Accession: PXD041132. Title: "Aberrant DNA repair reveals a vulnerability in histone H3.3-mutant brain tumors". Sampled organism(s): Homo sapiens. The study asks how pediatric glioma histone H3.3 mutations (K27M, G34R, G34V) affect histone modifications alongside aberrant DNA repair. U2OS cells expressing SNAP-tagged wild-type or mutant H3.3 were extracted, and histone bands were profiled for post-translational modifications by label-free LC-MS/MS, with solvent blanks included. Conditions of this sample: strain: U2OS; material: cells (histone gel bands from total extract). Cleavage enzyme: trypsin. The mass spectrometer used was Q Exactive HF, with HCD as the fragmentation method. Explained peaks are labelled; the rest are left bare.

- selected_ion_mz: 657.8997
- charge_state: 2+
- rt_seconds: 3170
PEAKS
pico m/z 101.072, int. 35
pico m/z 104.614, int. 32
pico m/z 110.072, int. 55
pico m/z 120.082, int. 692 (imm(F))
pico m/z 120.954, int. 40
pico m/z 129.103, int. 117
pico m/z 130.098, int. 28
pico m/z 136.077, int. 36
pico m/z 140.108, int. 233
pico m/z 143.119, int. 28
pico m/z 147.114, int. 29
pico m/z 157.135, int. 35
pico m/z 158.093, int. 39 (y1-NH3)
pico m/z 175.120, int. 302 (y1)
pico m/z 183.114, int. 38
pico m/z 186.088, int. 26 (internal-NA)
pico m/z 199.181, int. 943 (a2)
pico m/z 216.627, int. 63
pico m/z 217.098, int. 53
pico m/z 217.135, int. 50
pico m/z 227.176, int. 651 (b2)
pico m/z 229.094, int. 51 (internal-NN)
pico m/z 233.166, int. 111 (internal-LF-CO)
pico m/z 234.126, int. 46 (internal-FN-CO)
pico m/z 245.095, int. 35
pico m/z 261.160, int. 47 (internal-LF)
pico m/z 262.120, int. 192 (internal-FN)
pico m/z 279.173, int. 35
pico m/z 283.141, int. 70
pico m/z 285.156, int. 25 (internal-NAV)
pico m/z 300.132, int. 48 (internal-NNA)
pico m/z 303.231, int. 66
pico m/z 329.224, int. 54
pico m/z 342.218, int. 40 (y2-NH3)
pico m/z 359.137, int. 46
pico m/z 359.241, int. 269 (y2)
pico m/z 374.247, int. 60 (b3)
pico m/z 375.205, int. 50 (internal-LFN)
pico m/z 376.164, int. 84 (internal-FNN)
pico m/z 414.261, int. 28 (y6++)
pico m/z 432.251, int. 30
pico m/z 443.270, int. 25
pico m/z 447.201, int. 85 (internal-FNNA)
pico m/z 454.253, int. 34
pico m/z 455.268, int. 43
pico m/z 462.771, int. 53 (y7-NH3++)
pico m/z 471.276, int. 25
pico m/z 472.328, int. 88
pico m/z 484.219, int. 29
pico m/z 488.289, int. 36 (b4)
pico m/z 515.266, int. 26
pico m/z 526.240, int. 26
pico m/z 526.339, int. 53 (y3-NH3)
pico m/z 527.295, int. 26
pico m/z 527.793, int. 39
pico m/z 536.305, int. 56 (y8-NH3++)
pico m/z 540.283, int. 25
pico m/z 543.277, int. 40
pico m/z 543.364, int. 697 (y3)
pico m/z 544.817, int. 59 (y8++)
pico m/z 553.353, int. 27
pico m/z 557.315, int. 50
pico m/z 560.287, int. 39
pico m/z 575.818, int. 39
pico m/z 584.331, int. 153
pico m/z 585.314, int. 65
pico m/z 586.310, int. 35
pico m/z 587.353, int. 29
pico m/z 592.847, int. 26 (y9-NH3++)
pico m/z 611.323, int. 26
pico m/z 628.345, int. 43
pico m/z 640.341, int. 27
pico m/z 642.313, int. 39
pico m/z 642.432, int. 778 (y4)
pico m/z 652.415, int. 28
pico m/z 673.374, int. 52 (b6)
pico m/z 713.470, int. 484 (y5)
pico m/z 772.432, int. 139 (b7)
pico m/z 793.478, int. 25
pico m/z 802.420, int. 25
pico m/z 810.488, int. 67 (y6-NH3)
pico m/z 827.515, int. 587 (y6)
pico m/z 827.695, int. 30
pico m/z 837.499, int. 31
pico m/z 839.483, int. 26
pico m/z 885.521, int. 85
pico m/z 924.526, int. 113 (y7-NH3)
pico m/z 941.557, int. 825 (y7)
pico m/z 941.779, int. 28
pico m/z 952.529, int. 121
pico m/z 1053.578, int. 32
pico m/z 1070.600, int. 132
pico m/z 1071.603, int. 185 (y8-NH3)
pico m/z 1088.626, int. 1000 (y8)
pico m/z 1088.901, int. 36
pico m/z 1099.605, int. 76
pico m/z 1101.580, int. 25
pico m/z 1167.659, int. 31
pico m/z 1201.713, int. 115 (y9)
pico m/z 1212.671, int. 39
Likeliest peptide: ILFNNAVK(prop)K(prop)R
Probability correct: 90%
Modifications: propionylation on K8 and propionylation on K9 | Calculated mass: 1313.7820 Da | Mass error: +2.2 ppm | Bond coverage: 9 of 9